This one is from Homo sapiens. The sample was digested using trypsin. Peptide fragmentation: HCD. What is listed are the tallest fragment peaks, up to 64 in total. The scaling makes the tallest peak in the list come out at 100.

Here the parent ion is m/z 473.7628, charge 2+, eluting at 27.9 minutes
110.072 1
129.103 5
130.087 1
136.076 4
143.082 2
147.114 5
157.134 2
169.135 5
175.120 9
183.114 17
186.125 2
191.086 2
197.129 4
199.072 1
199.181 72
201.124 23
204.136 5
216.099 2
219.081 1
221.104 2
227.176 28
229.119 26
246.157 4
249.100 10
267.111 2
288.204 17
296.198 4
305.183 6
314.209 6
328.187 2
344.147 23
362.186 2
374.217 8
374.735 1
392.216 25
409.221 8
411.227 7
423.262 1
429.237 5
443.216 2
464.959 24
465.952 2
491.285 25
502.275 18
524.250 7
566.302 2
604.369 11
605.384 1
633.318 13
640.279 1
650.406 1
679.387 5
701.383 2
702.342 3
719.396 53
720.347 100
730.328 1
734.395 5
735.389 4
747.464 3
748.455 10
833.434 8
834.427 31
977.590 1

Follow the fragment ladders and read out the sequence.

The 2+ precursor at m/z 473.7628 corresponds to a neutral mass of 945.511 Da.

The y series goes from the C-terminus, and its starting value is water plus a proton (19.018):
y1 175.120: +156.102 = R
y2 246.157: +71.037 = A
y3 374.217: +128.060 = Q
y4 502.275: +128.058 = Q
y5 633.318: +131.043 = M
y6 720.347: +87.029 = S
y7 833.434: +113.087 = L/I
How far from the last y ion to MH+? 113.08 = L/I

Reading the b ions from the N-terminus, with a proton (1.007) as the start:
b2 227.176: +226.169 = perhaps L/I + L/I
b3 314.209: +87.033 = S

The spectrum is assigned to LLSMQQAR, calculated mass 945.507 Da. The ladders do not distinguish L from I.

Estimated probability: 0.99
Peak identities:
ion	m/z
y6	720.347
a2	199.181
b2	227.176
y4	502.275
y5	633.318
y1	175.120
y3	374.217
y7	833.434
b3	314.209
b3-H2O	296.198
y2	246.157
y6-H2O	702.342